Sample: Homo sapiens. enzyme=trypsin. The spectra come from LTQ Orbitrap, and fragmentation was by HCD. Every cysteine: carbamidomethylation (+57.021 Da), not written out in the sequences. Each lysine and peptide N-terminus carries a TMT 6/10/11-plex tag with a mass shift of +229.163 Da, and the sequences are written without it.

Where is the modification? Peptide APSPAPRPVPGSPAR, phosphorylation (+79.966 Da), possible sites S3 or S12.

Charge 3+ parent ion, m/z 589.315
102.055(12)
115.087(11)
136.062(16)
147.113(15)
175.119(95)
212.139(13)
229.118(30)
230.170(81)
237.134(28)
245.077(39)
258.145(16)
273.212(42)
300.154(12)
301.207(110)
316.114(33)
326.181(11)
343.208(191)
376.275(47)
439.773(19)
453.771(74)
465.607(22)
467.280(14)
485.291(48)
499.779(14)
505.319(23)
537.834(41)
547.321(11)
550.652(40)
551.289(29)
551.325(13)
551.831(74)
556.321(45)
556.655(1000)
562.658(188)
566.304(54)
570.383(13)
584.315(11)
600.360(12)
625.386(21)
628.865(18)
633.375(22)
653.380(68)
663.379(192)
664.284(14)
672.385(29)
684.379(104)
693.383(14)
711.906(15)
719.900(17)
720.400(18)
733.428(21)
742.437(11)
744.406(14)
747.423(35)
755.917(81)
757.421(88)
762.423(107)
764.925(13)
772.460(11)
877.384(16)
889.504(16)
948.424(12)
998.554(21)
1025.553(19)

The modification is assigned to S12: APSPAPRPVPGS[+79.9663]PAR. The observation of b7²⁺ at 453.771, b9²⁺ at 551.831 and b5 at 653.380 is consistent with S12 and inconsistent with S3.

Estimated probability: 99%
Interpreted peaks: precursor-H3PO4³⁺ (556.655), b12-H3PO4²⁺ (663.379), y3 (343.208), b1 (301.207), y8-H3PO4 (762.423), y14-H3PO4²⁺ (684.379), y1 (175.119), tag ion (230.170), b7²⁺ (453.771), b9²⁺ (551.831), b5 (653.380), y6-H3PO4 (566.304), b3 (485.291), a1 (273.212), b14-H3PO4²⁺ (747.423), a5 (625.386), b11²⁺ (628.865), b7-NH3 (889.504), b13-H3PO4²⁺ (711.906), b3-H2O (467.280), y6 (664.284), b10²⁺ (600.360), y3-NH3 (326.181)